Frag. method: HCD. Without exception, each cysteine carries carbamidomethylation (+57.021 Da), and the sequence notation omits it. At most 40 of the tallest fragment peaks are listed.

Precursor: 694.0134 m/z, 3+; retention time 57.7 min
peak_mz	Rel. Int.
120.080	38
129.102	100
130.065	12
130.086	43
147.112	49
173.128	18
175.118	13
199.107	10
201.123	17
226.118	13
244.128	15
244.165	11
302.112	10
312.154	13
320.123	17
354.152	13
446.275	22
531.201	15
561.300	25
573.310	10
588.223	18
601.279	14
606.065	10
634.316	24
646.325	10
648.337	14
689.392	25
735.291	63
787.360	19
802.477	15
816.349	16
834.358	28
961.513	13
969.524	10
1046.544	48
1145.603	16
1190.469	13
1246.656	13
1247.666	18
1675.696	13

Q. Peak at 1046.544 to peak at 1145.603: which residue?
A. A gap of 99.059 fits valine (V), residue mass 99.068.

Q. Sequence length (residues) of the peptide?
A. The peptide is 18 residues long.

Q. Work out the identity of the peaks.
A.
y1 +K	147.112
y3 +WI	446.275
y4 +D	561.300
y5 +K	689.392
y6 +L	802.477
y8 +DE	1046.544
y9 +V	1145.603
y9(2+)	573.310
y10 +T	1246.656
b5	531.201
b6 +G	588.223
b7 +F	735.291
b8 +V	834.358
y1-H2O	129.102
y1-NH3	130.086
b8-H2O	816.349
internal-VT-CO	173.128
internal-VT	201.123
internal-DK	244.128
internal-DW	302.112
internal-DGF	320.123
immonium F	120.080
y10 M+1	1247.666

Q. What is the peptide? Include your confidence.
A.
#1 DGDKDGFVTVDELKDWIK: near certain, 99%